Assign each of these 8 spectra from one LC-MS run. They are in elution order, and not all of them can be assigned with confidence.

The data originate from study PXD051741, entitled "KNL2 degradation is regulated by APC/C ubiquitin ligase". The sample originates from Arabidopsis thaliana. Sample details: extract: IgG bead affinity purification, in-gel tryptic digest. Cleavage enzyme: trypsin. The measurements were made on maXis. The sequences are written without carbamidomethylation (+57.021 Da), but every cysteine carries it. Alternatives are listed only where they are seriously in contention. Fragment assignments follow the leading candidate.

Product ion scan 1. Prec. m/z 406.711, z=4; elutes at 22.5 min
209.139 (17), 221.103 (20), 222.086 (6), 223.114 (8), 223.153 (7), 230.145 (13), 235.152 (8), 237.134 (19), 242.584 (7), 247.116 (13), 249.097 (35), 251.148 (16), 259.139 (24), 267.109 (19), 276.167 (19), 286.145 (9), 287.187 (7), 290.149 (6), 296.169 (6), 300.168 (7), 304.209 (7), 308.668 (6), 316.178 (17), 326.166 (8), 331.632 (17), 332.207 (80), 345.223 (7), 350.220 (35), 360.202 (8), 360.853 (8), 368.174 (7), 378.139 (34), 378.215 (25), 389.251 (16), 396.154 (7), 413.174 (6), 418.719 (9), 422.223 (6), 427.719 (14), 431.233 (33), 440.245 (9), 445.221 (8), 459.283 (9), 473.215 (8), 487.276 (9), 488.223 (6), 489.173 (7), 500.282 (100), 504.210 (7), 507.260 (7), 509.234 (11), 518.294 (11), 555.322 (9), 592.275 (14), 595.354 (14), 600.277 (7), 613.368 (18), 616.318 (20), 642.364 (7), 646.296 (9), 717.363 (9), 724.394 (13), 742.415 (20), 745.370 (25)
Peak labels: {"276.167": "y2", "389.251": "y3", "500.282": "y4", "613.368": "y5", "742.415": "y6", "440.245": "y7++", "237.134": "b2", "350.220": "b3", "487.276": "b4", "616.318": "b5", "308.668": "b5++", "745.370": "b6", "259.139": "y2-NH3", "595.354": "y5-H2O", "724.394": "y6-H2O", "431.233": "y7-H2O++", "332.207": "b3-H2O", "209.139": "a2", "459.283": "a4", "249.097": "int(HE-H2O)", "267.109": "int(HE)", "378.139": "int(HEE-H2O)", "396.154": "int(HEE)", "509.234": "int(LHEE)"}
Top candidate: HVLHEEHELE[Dehydrated]LTR
Reliability: moderate, 80%
Other possibilities: something unlisted [very weak, 20%]

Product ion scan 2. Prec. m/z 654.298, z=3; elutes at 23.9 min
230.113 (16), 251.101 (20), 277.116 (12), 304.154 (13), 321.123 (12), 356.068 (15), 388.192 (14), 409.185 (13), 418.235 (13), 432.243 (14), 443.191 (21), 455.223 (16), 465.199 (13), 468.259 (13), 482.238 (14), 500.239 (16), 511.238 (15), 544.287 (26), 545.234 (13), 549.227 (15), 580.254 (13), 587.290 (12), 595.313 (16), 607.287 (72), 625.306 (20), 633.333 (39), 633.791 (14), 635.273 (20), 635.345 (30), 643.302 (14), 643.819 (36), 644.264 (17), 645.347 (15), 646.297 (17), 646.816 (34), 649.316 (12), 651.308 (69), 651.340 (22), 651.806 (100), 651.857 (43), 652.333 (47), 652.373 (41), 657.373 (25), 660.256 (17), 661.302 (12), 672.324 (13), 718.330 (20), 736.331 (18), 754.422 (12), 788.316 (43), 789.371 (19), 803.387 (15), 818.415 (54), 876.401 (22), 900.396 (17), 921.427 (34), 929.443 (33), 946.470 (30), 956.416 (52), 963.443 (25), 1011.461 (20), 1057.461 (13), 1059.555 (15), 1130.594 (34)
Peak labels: {"432.243": "y4", "661.302": "y6", "718.330": "y7", "789.371": "y8", "876.401": "y9", "963.443": "y10", "587.290": "y12++", "651.308": "y13++", "545.234": "b5", "660.256": "b6", "788.316": "b7", "443.191": "b8++", "643.302": "y6-H2O", "651.806": "y13++ isotope"}
Top candidate: RDGSEDQPLSSAGNN[Deamidated]GEVK
Reliability: strong, 90%
Other possibilities: RDGSEDQPLSSAGN[Deamidated]NGEVK [very weak, 10%]
Positional isomers that this scan does not fully resolve.

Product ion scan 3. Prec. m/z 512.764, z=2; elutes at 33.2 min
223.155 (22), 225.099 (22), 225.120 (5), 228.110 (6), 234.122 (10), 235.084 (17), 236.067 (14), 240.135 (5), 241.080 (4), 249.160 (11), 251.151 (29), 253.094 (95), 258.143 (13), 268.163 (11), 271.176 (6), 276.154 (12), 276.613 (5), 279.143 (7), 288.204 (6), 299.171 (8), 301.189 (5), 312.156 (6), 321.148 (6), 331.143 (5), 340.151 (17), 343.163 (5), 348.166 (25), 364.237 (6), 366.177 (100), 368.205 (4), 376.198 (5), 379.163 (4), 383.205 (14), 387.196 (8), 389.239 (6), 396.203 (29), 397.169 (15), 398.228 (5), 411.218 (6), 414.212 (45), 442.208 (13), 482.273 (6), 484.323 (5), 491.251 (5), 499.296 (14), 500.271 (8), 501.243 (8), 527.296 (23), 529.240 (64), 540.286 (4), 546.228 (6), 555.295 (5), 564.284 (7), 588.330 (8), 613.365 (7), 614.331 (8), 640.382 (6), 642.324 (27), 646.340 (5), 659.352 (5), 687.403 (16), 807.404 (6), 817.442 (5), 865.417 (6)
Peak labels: {"383.205": "y3", "659.352": "y5", "253.094": "b2", "366.177": "b3", "529.240": "b4", "642.324": "b5", "240.135": "y4-NH3++", "235.084": "b2-H2O", "348.166": "b3-H2O", "225.099": "a2", "501.243": "a4", "614.331": "a5", "223.155": "int(HI-CO)", "251.151": "int(HI)", "364.237": "int(LHL)", "414.212": "int(HIY)", "527.296": "int(HIYL)"}
Top candidate: DHIYLHLN
Reliability: strong, 85%
Other possibilities: something unlisted [very weak, 15%]

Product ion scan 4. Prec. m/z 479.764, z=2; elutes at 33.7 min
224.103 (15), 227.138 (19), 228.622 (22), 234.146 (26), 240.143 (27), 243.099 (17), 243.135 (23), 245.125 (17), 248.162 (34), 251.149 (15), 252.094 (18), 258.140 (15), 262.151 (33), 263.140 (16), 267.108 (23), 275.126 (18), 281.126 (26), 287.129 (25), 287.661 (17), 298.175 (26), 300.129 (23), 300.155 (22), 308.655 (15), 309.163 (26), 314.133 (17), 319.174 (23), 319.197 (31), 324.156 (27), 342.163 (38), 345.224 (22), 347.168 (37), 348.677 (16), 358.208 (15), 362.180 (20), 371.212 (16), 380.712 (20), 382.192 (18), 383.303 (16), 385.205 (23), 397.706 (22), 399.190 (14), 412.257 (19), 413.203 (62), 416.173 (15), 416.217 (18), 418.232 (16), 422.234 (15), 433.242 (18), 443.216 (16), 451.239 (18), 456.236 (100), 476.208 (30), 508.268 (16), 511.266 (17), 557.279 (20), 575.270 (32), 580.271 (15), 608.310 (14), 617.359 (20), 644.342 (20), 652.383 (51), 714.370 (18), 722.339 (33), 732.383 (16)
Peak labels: {"248.162": "y2", "319.197": "y3", "433.242": "y4", "617.359": "y6", "732.383": "y7", "227.138": "b2", "342.163": "b3", "413.203": "b4", "416.217": "y4-NH3", "714.370": "y7-H2O", "324.156": "b3-H2O", "508.268": "b5-H2O", "385.205": "a4", "300.155": "int(DAL)"}
Top candidate: [Delta:H(2)C(2)]-VTDALNATK
Reliability: strong, 90%
Other possibilities: none close

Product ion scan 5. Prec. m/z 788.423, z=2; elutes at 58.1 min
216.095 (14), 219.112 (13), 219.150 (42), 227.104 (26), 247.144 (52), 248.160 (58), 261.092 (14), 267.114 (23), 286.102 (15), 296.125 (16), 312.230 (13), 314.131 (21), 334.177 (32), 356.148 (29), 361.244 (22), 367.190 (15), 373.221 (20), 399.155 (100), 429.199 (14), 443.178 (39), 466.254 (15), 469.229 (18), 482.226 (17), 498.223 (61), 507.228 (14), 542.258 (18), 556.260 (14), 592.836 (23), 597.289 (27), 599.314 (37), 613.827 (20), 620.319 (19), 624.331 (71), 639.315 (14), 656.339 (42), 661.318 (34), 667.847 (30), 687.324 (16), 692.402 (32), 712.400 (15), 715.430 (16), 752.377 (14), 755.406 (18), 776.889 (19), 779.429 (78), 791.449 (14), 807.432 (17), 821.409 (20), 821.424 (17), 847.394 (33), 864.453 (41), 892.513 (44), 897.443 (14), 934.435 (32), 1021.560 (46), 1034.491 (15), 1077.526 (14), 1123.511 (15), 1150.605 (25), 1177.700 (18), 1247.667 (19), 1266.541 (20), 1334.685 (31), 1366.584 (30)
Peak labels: no assignments
Top candidate: no reliable match

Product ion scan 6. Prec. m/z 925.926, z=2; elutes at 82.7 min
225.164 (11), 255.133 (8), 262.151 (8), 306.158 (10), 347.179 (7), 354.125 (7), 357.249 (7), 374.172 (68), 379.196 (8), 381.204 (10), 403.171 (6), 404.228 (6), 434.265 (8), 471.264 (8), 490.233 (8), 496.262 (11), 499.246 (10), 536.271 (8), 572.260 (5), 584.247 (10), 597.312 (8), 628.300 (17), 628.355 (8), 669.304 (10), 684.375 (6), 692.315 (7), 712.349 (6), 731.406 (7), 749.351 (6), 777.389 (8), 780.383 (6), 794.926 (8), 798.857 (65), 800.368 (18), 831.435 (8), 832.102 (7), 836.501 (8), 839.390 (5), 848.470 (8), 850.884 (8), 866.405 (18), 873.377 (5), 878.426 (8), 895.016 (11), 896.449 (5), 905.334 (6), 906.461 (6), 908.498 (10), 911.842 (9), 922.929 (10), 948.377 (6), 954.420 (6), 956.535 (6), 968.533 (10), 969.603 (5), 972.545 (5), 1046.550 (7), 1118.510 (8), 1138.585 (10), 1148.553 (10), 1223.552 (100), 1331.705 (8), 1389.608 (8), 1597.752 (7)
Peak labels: {"306.158": "y2", "692.315": "y5", "839.390": "y6", "954.420": "y7", "1223.552": "y10", "798.857": "y13++", "255.133": "b2", "499.246": "b4", "628.300": "b5", "374.172": "int(PFE)"}
Top candidate: [Delta:H(2)C(2)]-DLPFEPTADFWEAMR
Reliability: strong, 85%
Other possibilities: something unlisted [very weak, 15%]

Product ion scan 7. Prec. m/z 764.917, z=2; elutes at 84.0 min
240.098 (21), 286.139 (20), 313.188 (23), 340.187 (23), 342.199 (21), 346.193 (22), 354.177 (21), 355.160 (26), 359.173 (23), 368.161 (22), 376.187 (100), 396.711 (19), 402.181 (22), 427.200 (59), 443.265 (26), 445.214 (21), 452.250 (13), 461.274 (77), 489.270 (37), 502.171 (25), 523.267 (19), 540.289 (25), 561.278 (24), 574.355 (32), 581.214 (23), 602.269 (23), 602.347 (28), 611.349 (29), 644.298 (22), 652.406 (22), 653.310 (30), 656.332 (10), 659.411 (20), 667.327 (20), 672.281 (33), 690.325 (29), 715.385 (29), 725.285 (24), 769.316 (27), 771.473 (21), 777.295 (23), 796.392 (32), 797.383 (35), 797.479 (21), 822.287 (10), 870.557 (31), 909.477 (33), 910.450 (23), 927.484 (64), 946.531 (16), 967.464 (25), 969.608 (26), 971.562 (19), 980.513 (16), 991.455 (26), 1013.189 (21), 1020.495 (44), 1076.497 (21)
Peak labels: {"927.484": "y8", "376.187": "b3", "489.270": "b4", "602.347": "b5", "909.477": "y8-H2O", "910.450": "y8-NH3", "461.274": "a4"}
Top candidate: LFDLLPEAIQEQL
Reliability: weak, 55%
Other possibilities: something unlisted [weak, 45%]

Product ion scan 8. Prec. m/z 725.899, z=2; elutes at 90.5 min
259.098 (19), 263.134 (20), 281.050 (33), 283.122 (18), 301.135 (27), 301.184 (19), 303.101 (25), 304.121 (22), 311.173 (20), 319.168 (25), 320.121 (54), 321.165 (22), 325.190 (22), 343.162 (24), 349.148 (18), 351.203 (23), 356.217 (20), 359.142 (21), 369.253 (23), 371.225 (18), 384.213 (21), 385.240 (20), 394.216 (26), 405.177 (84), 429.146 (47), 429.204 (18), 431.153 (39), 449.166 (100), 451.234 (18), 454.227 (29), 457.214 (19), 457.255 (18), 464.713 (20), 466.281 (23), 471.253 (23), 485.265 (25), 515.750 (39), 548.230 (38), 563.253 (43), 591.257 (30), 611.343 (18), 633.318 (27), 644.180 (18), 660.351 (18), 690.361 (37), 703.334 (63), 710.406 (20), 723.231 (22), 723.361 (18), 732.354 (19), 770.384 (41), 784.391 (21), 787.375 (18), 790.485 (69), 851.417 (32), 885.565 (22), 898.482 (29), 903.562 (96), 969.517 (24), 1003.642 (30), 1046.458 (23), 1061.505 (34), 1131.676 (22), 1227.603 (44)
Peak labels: {"351.203": "y3", "790.485": "y8", "903.562": "y9", "1131.676": "y11", "320.121": "b2", "449.166": "b3", "548.230": "b4", "732.354": "b6", "303.101": "b2-NH3", "431.153": "b3-H2O", "898.482": "b8-H2O", "343.162": "int(NEV)"}
Top candidate: [Acetyl]-YNEVLAAILAFGK
Reliability: strong, 85%
Other possibilities: something unlisted [very weak, 15%]